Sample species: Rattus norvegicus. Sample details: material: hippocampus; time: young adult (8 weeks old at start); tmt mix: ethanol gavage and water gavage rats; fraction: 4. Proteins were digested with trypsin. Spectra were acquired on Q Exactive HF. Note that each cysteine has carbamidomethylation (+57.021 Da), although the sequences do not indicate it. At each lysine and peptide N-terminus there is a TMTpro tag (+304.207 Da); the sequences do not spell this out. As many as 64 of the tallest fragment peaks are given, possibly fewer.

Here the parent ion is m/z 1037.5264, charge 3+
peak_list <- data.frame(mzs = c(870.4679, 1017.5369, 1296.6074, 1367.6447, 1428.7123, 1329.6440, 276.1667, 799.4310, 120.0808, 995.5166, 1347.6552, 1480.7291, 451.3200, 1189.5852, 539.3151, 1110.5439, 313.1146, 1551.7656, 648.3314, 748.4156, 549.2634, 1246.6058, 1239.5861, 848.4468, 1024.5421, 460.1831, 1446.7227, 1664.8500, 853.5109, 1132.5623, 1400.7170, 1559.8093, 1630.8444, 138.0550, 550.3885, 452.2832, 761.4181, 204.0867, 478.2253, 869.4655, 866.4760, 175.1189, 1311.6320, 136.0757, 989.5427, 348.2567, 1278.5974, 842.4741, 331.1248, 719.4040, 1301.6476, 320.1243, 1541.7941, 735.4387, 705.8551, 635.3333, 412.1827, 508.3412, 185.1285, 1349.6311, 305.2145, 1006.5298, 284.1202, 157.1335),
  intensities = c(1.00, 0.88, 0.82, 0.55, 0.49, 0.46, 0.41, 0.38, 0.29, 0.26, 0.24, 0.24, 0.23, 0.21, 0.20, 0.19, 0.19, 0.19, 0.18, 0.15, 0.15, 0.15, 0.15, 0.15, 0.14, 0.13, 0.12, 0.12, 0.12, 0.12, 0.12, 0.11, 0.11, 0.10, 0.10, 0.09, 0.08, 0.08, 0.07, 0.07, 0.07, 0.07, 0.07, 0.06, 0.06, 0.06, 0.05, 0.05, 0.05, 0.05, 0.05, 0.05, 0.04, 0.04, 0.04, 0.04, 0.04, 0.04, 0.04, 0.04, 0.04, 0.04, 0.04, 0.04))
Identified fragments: immonium F = 120.0808, immonium Y = 136.0757, internal-LA-CO = 157.1335, y1 = 175.1189, internal-LA = 185.1285, y2 = 276.1667, cleaved tag = 305.2145, internal-FN(+0.98)G = 320.1243, internal-N(+0.98)GGT = 331.1248, b1 = 452.2832, y4 = 478.2253, b2 = 539.3151, y5 = 549.2634, y6 = 648.3314, y7 = 761.4181, b4 = 799.4310, a5 = 842.4741, y8 = 848.4468, b5 = 870.4679, a6 = 989.5427, y9 = 995.5166, b6 = 1017.5369, y10 = 1110.5439, b7 = 1132.5623, b8 = 1189.5852, y11 = 1239.5861, b9 = 1246.6058, y12-H2O = 1278.5974, y12 = 1296.6074, b10-H2O = 1329.6440, b10 = 1347.6552, y13-H2O = 1349.6311, y13 = 1367.6447, b11-H2O = 1428.7123, b11 = 1446.7227, y14 = 1480.7291, b12-H2O = 1541.7941, y15 = 1551.7656, b12 = 1559.8093, b13 = 1630.8444, y16 = 1664.8500
Sequence: FSPYAFN(+0.98)GGTVLAIAGEDFSIVASDTR
Match probability: 0.99
Formula: C135[13C]7H213N31[15N]2O45 | Calculated monoisotopic mass: 3109.5569 Da | Precursor mass error: +0.2 ppm | Intensity explained: 82% | Backbone bonds with an ion: 24 of 26 | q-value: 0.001 | Source protein: Proteasome subunit beta type-1 (Psmb1, P18421) | Location: 29-55 | Residues whose order the peaks leave open: P3-Y4, S24-D25